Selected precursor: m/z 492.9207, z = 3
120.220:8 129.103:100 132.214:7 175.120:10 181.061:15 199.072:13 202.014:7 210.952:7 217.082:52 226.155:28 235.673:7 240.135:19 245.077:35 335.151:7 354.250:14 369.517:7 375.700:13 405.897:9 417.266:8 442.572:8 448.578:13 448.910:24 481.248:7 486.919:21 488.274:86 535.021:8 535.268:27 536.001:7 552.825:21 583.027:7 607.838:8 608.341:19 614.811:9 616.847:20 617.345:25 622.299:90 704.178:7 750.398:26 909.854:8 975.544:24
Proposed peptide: DEEKPKKSSLC(cam)R
Confidence: 0.99
Other possibilities: -
Formula: C60H105N19O22S | Intensity explained: 58% | Bonds covered: 7 of 11 | Neutral mass: 1475.740 Da | Specificity: one end was not made by the enzyme | Residues the ladder does not order: D1-E2, E3-K4, P5-K6, S9-L10
Fragment ions: y1 = 175.120; y2 = 335.151; y4 = 535.268; y5 = 622.299; y6 = 750.398; y6(2+) = 375.700; y8 = 975.544; y8(2+) = 488.274; y10(2+) = 616.847; b2 = 245.077; y10-18(2+) = 607.838; a2 = 217.082; precursor-18(3+) = 486.919; internal KP = 226.155; internal KPK = 354.250; y10(2+) isotope = 617.345

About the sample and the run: The sample was digested using Asp-N. Spectra from Orbitrap Exploris 480, fragmentation method HCD.